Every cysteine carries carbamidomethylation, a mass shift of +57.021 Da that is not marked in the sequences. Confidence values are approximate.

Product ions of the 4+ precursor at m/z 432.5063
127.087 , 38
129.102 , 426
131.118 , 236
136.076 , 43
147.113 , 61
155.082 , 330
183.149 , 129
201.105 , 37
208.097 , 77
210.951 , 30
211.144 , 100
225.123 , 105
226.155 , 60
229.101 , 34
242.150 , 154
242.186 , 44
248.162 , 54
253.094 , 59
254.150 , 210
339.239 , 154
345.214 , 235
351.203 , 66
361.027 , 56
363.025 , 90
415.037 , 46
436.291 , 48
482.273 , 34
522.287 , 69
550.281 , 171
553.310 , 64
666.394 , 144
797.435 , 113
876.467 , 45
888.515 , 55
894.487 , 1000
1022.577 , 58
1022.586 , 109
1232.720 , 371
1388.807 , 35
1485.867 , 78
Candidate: LQPGVPLKPMLAHPTK
Reliability: 99%
Runners-up: none in contention
Calculated monoisotopic mass: 1725.9964 Da | Precursor error: -0.2 ppm | Backbone bonds with an ion: 12 of 15 | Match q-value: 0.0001 | Protein match: DNA ligase (LOC113494405, A0A7E5VJR0) | Protein positions: 503-518 | Taxon: Trichoplusia ni | Residues the ladder does not order: L1-Q2, G4-V5, P6-L7
What each peak is: y1 = 147.113 | y2 = 248.162 | y3 = 345.214 | y4 = 482.273 | y5 = 553.310 | y6 = 666.394 | y7 = 797.435 | y8 = 894.487 | y9 = 1022.586 | y11 = 1232.720 | y13 = 1388.807 | y14 = 1485.867 | b2 = 242.150 | y1-H2O = 129.102 | b2-NH3 = 225.123 | int PG-CO = 127.087 | int PG = 155.082 | int PL-CO = 183.149 | int PM-CO = 201.105 | int PL = 211.144 | int KP = 226.155 | int PM = 229.101 | int LK = 242.186 | int PGV = 254.150 | int PLK = 339.239 | int PGVP = 351.203 | int PLKP = 436.291 | int PMLAH = 550.281

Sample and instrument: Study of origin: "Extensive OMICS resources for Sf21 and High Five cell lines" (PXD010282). Species listed for the study: Spodoptera frugiperda and Trichoplusia ni. Experimental condition: strain: High Five; material: cells; extract: tryptic peptides, high pH reversed-phase prefractionated; method: MaxQuant Andromeda peak list, HCD FTMS. Digestion was done with trypsin. Processing: isotope clusters collapsed and converted to charge 1; other peaks left as measured.